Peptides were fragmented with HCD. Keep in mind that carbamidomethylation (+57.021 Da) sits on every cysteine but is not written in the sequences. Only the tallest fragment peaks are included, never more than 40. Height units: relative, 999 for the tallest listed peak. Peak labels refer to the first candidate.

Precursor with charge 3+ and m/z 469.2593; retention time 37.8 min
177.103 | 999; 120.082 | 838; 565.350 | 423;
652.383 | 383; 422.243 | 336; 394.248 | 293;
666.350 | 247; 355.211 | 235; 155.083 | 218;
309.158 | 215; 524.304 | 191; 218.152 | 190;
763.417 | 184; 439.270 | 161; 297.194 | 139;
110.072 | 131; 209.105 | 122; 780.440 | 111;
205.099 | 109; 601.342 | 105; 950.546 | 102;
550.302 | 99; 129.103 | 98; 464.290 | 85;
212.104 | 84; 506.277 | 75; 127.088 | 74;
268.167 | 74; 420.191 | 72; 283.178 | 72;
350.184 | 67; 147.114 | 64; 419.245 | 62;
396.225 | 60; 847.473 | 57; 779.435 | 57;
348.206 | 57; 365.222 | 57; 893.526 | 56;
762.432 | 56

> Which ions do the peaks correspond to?
147.114 (y1 +K), 218.152 (y2 +A), 355.211 (y3 +H), 565.350 (y5 +PL), 283.178 (y5^2+), 652.383 (y6 +S), 780.440 (y7 +Q), 893.526 (y8 +L), 950.546 (y9 +G), 524.304 (y10^2+ +P), 601.342 (y12^2+ +PG), 205.099 (b2 +GF), 129.103 (y1-H2O), 762.432 (y7-H2O), 763.417 (y7-NH3), 177.103 (a2), 127.088 (int(PG-CO)), 155.083 (int(PG)), 209.105 (int(HA)), 212.104 (int(GPG)), 268.167 (int(PGL)), 309.158 (int(PGPG)), 348.206 (int(PLH)), 396.225 (int(PGLQ)), 419.245 (int(PLHA)), 422.243 (int(PGPGL)), 550.302 (int(PGPGLQ)), 110.072 (imm. H), 120.082 (imm. F)

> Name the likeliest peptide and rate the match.
1) GFPGPGLQSPLHAK 0.99

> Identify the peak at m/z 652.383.
m/z 652.383 corresponds to y6, i.e. the last 6 residues (SPLHAK), charge 1+.

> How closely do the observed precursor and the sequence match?
The calculated m/z equals 469.2577; accordingly, the error equals +3.3 ppm.

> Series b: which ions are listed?
b2.